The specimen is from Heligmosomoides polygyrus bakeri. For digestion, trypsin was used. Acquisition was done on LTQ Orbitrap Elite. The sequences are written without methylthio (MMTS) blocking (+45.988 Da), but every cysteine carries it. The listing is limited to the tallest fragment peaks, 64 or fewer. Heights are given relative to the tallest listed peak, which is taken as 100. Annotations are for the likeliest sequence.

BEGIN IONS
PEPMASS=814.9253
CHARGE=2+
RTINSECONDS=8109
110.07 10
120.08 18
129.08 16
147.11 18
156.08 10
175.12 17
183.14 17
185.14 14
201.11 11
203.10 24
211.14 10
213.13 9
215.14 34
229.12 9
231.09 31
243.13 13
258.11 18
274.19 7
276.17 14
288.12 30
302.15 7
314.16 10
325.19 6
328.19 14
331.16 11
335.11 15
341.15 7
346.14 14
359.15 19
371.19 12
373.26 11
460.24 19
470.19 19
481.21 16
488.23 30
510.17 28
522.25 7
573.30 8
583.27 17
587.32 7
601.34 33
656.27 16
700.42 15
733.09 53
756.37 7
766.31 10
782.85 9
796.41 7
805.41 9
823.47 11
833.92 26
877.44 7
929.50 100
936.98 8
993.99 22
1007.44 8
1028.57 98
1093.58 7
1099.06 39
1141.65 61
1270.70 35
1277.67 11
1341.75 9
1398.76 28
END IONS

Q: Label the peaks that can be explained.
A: 175.12 y1 +R; 274.19 y2 +V; 373.26 y3 +V; 929.50 y8; 1028.57 y9 +V; 1141.65 y10 +L; 1270.70 y11 +E; 1398.76 y13 +GA; 231.09 b2 +TE; 288.12 b3 +G; 359.15 b4 +A; 341.15 b4-H2O; 583.27 b6-H2O; 203.10 a2; 331.16 a4; 215.14 int. EL-CO; 229.12 int. LD; 243.13 int. EL; 328.19 int. LVD; 371.19 int. GAEL

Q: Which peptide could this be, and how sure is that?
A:
1. TEGAELVDNVLDVVR, very high, 99%

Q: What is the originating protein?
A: Tubulin beta chain (HPBE_LOCUS5979, A0A183FGY7), residues 106 to 120; number of other genes with the same peptide: 2.

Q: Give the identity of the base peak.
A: mz=929.50; ion=y8; description=the last 8 residues (DNVLDVVR), charge 1+

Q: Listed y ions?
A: y1, y2, y3, y8, y9, y10, y11 and y13.